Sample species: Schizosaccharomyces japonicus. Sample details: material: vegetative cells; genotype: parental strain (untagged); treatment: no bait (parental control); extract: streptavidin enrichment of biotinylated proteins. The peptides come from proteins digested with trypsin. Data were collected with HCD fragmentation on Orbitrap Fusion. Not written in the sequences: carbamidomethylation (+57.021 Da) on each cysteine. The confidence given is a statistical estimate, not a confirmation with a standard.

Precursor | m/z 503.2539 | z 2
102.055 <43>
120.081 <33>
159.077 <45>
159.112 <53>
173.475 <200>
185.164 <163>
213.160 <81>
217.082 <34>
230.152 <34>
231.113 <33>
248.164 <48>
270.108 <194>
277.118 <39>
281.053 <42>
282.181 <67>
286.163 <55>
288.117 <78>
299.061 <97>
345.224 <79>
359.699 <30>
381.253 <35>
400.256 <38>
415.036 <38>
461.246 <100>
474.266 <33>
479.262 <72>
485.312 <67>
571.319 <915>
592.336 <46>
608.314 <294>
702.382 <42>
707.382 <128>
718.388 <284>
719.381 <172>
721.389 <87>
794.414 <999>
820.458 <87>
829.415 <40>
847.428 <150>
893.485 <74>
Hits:
  ASEFPELGR: 99%
Mods: none; Calculated mass: 1004.4927 Da; Mass error: +0.5 ppm; Intensity explained: 38%; Bond coverage: 5 of 8; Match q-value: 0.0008; From protein: 3'(2'),5'-bisphosphate nucleotidase (tol1, B6JYN5); Position in protein: 102-110; Neutral mass: 1004.493 Da; Order taken from the database: A1-S2, L7-R9
Peaks accounted for:
immonium E 102.055
immonium F 120.081
b2 159.077
b3-H2O 270.108
y5²⁺ 286.163
b3 288.117
y3 345.224
y6²⁺ 359.699
y4 474.266
y5 571.319
y6 718.388
y7-H2O 829.415
y7 847.428